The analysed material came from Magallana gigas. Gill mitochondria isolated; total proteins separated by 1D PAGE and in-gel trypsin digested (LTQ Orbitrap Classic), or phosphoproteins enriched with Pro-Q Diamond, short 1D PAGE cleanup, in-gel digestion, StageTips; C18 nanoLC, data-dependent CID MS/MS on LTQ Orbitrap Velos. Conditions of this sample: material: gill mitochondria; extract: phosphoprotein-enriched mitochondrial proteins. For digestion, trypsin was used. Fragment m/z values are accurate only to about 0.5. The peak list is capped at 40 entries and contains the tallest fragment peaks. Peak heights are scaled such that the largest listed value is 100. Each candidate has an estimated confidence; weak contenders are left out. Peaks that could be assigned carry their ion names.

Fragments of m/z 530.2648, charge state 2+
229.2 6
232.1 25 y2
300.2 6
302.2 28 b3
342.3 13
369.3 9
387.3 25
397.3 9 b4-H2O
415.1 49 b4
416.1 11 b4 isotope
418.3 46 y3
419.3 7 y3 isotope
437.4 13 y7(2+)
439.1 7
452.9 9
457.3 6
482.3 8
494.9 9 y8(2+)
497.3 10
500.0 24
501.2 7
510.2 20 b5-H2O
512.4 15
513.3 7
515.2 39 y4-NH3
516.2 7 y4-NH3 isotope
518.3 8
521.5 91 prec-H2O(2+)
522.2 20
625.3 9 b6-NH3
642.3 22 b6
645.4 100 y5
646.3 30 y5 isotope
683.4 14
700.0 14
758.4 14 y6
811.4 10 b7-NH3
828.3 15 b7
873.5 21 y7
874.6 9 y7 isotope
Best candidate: ADDLLNWGR - confident
Precursor mass error: +0.5 ppm | Bond coverage: 6 of 8 | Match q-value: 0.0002 | Order taken from the database: L5-N6, G8-R9